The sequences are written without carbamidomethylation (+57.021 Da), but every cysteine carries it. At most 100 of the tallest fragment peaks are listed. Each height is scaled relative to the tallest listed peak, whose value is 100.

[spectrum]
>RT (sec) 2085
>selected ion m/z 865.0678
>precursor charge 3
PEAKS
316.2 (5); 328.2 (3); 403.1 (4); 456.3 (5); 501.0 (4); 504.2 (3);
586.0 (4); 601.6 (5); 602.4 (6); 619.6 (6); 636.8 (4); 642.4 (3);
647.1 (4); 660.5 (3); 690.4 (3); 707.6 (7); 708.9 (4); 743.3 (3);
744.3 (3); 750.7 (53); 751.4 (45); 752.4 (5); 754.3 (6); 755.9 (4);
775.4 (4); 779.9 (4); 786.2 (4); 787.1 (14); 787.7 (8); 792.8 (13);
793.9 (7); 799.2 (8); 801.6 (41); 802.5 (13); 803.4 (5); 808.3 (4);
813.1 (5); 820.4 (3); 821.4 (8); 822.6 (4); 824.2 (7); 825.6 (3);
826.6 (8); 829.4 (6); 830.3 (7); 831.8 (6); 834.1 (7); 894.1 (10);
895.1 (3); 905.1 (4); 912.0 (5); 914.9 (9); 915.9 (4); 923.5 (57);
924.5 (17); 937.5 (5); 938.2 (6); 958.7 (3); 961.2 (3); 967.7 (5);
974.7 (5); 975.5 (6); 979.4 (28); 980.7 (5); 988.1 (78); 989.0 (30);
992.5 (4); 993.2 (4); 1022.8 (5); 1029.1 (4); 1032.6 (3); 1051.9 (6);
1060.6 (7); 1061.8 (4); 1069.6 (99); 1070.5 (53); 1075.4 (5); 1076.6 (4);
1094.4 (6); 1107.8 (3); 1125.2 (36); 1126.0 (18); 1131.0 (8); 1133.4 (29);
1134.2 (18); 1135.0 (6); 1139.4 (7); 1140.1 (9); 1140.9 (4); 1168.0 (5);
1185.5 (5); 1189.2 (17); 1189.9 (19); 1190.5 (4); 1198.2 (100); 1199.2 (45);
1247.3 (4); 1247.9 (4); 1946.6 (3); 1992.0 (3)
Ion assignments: {"316.2": "y3", "328.2": "b3", "456.3": "b4", "642.4": "y6-18", "660.5": "y6", "750.7": "y14^2", "801.6": "y15^2", "894.1": "b16-18^2", "923.5": "y17^2", "975.5": "b8-17", "979.4": "y18-17^2 or y18-18^2", "988.1": "y18^2", "992.5": "b8", "1069.6": "y19^2", "1133.4": "y20^2", "1189.2": "y21-18^2", "1190.5": "b10", "1198.2": "y21^2"}
Rank 1: VVEQYEDETPNSGNKNESKEPTV 0.99
Modified residues: none | Monoisotopic mass: 2592.1827 Da | Error: -0.4 ppm | Matched intensity: 45% | Bonds covered: 10 of 22 | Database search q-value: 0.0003 | Measured neutral mass: 2592.182 Da | Order not fixed by the main ion series: D7-E8, N11-E17, S18-E20, P21-V23

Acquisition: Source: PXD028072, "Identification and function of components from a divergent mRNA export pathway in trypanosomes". The biological source of the sample is Trypanosoma cruzi Dm28c. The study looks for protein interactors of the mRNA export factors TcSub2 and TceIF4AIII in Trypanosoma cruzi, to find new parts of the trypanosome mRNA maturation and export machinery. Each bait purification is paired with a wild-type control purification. Enzyme used for proteolysis: trypsin. Instrument used: LTQ Orbitrap XL ETD. Low-resolution MS/MS; allow 0.5 m/z on fragment masses.